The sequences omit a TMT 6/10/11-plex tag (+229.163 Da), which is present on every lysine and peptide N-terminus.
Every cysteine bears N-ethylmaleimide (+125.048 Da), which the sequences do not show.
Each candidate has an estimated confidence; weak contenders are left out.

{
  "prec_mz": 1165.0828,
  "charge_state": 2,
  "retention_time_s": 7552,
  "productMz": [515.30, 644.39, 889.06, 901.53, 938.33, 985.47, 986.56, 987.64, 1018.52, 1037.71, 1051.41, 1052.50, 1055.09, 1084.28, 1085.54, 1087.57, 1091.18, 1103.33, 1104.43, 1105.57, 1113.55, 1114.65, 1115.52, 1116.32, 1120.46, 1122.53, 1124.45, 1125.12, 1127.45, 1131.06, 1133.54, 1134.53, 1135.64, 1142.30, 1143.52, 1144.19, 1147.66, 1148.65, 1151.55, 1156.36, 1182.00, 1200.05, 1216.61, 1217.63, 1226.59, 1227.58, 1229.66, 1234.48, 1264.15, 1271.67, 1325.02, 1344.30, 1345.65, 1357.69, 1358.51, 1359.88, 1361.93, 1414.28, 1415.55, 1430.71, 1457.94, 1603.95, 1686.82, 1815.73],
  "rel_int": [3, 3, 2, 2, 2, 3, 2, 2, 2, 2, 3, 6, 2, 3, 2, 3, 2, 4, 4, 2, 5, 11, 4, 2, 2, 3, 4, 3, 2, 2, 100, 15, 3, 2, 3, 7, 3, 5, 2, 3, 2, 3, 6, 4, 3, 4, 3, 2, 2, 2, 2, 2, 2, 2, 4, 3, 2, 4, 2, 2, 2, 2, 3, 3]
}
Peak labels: 1216.61 [y9], 515.30 [b3 +VAD], 644.39 [b4 +E], 985.47 [b6 +CI], 1113.55 [b7 +Q], 1226.59 [b8 +I], 1357.69 [b9 +M], 986.56 [b6 isotope], 1217.63 [y9 isotope]
Ranking:
* VADECIQIMGGM(ox)GFMK (confidence 0.45)
* VADECIQIMGGMGFM(ox)K (confidence 0.30)
* VADECIQIM(ox)GGMGFMK (confidence 0.15)
The site of the modification is ambiguous.
From protein: Very long-chain specific acyl-CoA dehydrogenase, mitochondrial (Acadvl, P50544)
Observed mass: 2328.151 Da

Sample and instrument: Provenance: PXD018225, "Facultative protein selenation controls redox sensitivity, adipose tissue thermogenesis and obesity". The sample comes from Mus musculus. Cleaved with trypsin. Instrument and fragmentation method: LTQ Orbitrap Velos, CID. Fragment masses are of low resolution, good to about 0.5 m/z.